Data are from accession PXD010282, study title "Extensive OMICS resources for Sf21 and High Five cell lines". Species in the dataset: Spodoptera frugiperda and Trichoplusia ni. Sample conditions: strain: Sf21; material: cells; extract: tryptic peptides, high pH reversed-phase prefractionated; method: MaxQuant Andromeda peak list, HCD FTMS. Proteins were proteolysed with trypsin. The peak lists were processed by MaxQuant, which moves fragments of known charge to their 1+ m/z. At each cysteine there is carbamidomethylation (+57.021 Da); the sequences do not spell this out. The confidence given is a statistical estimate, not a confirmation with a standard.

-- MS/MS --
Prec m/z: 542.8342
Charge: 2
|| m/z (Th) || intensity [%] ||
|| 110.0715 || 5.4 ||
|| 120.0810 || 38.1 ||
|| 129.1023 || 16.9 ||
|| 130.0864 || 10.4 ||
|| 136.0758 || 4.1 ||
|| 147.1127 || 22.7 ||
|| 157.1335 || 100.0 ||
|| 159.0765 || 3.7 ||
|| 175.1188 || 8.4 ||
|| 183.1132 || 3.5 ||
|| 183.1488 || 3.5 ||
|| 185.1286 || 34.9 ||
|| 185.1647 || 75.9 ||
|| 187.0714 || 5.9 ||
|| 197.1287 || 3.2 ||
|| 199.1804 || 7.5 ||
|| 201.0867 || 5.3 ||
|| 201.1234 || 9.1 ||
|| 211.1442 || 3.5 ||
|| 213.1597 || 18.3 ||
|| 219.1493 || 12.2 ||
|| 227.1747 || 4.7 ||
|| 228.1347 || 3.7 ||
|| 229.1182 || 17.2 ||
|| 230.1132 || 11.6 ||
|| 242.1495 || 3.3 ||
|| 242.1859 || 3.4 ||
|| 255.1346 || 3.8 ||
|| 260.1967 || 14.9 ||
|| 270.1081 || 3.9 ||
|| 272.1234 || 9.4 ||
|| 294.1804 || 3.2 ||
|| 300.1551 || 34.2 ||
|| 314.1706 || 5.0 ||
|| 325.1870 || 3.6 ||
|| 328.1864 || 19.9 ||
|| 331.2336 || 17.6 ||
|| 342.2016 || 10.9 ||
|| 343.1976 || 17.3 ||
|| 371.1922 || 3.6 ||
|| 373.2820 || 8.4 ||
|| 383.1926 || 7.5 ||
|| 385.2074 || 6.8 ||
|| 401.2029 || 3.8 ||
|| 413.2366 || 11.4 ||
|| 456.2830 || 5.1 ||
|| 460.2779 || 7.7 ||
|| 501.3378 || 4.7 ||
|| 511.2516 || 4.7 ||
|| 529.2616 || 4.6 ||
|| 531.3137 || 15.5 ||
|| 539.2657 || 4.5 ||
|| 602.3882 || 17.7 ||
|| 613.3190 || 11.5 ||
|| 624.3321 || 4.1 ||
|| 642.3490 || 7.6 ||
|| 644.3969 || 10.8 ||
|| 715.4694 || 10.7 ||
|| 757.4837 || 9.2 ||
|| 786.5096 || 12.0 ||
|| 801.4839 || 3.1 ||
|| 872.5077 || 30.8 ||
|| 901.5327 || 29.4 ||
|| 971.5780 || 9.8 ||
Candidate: IVDLLAEALK
Reliability: 99%
Chemical formula: C50H89N11O15
Precursor error: -0.1 ppm
Bond coverage: 9 of 9
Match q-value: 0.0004
Precursor neutral mass: 1083.654 Da
Order not fixed by the main ion series: none
Peak labels:
a2 185.1647
y8 872.5077
y1 147.1127
b3 328.1864
b2 213.1597
y3 331.2336
y1-H2O 129.1023
y5 531.3137
y2 260.1967
internal-DLLA 413.2366
internal-DLL 342.2016
y6 644.3969
y1-NH3 130.0864
y9 971.5780
internal-AEA 272.1234
y7 757.4837
y4 460.2779
internal-LAEA 385.2074
internal-LAE 314.1706
y2-H2O 242.1859